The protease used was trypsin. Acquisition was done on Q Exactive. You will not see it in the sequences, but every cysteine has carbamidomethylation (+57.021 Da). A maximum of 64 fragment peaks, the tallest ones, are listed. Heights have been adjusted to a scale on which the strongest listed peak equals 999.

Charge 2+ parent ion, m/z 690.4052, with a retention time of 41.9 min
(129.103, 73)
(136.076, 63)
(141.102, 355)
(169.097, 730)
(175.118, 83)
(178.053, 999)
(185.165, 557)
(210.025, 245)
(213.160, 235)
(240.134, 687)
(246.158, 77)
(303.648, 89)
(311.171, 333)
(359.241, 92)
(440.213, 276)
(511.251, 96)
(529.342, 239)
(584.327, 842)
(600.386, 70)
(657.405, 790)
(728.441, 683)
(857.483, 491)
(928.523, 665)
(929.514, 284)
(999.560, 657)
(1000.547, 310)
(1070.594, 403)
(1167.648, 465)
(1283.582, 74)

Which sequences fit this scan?
VLPAAAEAGAGIIAR (very strong)

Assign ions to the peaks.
{"175.118": "y1", "246.158": "y2", "359.241": "y3", "529.342": "y5", "600.386": "y6", "657.405": "y7", "728.441": "y8", "857.483": "y9", "928.523": "y10", "999.560": "y11", "1070.594": "y12", "1167.648": "y13", "584.327": "y13 2+", "213.160": "b2", "185.165": "a2", "141.102": "int. PA-CO", "169.097": "int. PA", "240.134": "int. PAA", "311.171": "int. PAAA", "440.213": "int. PAAAE", "511.251": "int. PAAAEA"}

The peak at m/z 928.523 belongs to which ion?
m/z 928.523 is labelled y10, which refers to the last 10 residues (AEAGAGIIAR), charge 1+.